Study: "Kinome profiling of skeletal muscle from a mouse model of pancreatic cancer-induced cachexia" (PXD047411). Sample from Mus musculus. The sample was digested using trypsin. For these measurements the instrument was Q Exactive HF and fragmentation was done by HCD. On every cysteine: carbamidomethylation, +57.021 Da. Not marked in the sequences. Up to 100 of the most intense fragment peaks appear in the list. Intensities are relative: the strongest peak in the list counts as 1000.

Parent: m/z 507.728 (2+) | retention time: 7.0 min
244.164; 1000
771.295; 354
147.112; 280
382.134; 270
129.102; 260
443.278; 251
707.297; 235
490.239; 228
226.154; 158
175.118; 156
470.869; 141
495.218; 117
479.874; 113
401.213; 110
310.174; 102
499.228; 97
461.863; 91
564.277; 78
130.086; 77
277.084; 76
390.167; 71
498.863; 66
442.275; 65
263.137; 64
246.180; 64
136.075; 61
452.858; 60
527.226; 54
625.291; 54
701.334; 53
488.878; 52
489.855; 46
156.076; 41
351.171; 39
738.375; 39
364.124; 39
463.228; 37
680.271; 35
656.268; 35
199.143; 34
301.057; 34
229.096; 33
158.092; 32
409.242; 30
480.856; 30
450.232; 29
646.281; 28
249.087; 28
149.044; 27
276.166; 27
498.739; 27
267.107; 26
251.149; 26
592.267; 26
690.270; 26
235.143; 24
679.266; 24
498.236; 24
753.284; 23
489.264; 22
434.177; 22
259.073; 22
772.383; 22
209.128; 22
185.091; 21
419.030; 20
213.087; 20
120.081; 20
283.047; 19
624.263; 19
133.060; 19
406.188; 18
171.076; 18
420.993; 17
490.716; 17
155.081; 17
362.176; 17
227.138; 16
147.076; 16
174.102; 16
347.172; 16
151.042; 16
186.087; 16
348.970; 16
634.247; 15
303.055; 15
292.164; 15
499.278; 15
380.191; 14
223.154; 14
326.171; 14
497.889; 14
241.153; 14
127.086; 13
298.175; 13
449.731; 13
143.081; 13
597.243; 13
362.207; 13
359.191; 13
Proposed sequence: M[Oxidation]EIHEDPK
Confidence in the match: 99%
Mods: oxidation on M1; Calculated mass: 1013.4488 Da; Bond coverage: 6 of 7; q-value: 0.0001; Measured neutral mass: 1013.441 Da
Identified fragments: 147.112: y1; 244.164: y2; 359.191: y3; 625.291: y5; 738.375: y6; 277.084: b2; 390.167: b3; 527.226: b4; 656.268: b5; 771.295: b6; 129.102: y1-H2O; 130.086: y1-NH3; 226.154: y2-H2O; 227.138: y2-NH3; 213.087: b2-CH4SO; 259.073: b2-H2O; 326.171: b3-CH4SO; 463.228: b4-CH4SO; 592.267: b5-CH4SO; 707.297: b6-CH4SO; 753.284: b6-H2O; 249.087: a2; 362.176: a3; 499.228: a4; 364.124: internal-HED-H2O; 380.191: internal-EIH; 382.134: internal-HED; 495.218: internal-IHED